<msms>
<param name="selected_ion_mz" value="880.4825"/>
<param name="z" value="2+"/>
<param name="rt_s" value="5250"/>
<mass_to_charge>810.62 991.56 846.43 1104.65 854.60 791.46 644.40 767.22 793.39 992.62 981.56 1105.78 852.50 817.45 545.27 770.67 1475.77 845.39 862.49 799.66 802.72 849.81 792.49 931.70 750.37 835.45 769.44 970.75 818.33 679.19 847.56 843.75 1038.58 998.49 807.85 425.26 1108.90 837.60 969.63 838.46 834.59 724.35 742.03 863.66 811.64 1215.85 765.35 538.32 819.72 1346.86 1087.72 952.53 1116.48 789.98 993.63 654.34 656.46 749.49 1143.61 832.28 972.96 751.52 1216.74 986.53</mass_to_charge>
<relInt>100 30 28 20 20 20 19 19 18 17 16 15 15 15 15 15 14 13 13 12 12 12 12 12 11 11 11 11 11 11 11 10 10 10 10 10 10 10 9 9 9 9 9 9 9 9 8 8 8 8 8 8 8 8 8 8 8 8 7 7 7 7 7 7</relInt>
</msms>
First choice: (+57.02)-VKEEIIEAFVQELR
Reliability: fairly confident, 85%
Next best: other (doubtful, 15%)
Modifications: carbamidomethylation on the N-terminus
Chemical formula: C79H130N20O25
Mass error: -0.7 ppm
Matched intensity: 30%
Backbone bonds with an ion: 9 of 13
Protein match: Vasodilator-stimulated phosphoprotein (VASP, P50552)
Location: 362-375
Species: Homo sapiens
Precursor neutral mass: 1758.950 Da
Stretches of unproven order: E4-I5, Q11-R14
Peak labels:
545.27: y_4+
644.40: y_5+ +V
791.46: y_6+ +F
862.49: y_7+ +A
991.56: y_8+ +E
1104.65: y_9+ +I
1346.86: y_11+ +EI
1475.77: y_12+ +E
802.72: y_13++ +K
656.46: b_5+
769.44: b_6+ +I
969.63: b_8+ +EA
1116.48: b_9+ +F
1087.72: y_9-NH3+
952.53: b_8-NH3+
792.49: y_6+ M+1
863.66: y_7+ M+1
992.62: y_8+ M+1
1105.78: y_9+ M+1

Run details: The biological material was derived from Homo sapiens. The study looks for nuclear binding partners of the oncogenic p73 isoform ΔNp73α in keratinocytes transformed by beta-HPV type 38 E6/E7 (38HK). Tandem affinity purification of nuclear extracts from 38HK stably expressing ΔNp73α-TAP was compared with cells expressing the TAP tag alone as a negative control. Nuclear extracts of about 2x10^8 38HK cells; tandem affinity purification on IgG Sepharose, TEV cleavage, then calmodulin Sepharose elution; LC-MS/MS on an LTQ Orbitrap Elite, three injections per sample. Experimental condition: strain: 38HK (HPV38 E6/E7-transformed keratinocytes); material: nuclear protein extract; extract: tandem affinity purification (IgG then calmodulin). Proteins were subjected to digestion with trypsin. The measurements used LTQ Orbitrap Elite as the mass spectrometer and CID for fragmentation. Fragment masses are of low resolution, good to about 0.5 m/z.